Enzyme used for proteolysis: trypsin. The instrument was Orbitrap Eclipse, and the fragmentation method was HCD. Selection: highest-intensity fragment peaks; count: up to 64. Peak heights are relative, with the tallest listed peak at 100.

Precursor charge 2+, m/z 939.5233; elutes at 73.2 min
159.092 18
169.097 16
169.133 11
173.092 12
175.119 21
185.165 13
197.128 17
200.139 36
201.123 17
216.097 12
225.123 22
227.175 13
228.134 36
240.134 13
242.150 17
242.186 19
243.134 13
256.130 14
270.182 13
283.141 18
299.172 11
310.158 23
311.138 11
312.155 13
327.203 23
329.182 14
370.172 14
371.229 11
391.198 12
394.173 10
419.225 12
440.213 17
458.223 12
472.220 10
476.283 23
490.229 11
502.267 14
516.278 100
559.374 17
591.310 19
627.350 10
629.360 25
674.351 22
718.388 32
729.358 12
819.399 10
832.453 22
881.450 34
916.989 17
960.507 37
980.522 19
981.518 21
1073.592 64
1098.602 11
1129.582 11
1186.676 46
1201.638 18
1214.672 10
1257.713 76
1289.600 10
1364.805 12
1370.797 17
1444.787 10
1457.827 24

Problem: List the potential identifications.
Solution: TATFSIAILQQIDTSIR (very strong)

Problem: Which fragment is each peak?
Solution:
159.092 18 ?
169.097 16 ?
169.133 11 ?
173.092 12 b2+
175.119 21 y1+
185.165 13 ?
197.128 17 ?
200.139 36 ?
201.123 17 ?
216.097 12 ?
225.123 22 ?
227.175 13 ?
228.134 36 ?
240.134 13 ?
242.150 17 ?
242.186 19 ?
243.134 13 ?
256.130 14 b3-H2O+
270.182 13 ?
283.141 18 ?
299.172 11 ?
310.158 23 ?
311.138 11 ?
312.155 13 ?
327.203 23 ?
329.182 14 ?
370.172 14 ?
371.229 11 ?
391.198 12 ?
394.173 10 ?
419.225 12 int. FSIA
440.213 17 ?
458.223 12 int. QIDT
472.220 10 ?
476.283 23 y4+
490.229 11 b5-H2O+
502.267 14 ?
516.278 100 ?
559.374 17 ?
591.310 19 y5+
627.350 10 ?
629.360 25 y11++
674.351 22 b7-H2O+
718.388 32 ?
729.358 12 ?
819.399 10 ?
832.453 22 y7+
881.450 34 ?
916.989 17 ?
960.507 37 y8+
980.522 19 ?
981.518 21 ?
1073.592 64 y9+
1098.602 11 ?
1129.582 11 ?
1186.676 46 y10+
1201.638 18 ?
1214.672 10 ?
1257.713 76 y11+
1289.600 10 ?
1364.805 12 ?
1370.797 17 y12+
1444.787 10 ?
1457.827 24 y13+

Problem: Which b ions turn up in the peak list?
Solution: b2.

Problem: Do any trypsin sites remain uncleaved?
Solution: It has none.

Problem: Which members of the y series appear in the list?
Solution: y1, y4, y5, y7, y8, y9, y10, y11, y12 and y13.

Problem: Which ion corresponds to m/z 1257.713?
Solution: The ion observed at m/z 1257.713 is y11+. It represents the last 11 residues (AILQQIDTSIR), charge 1+.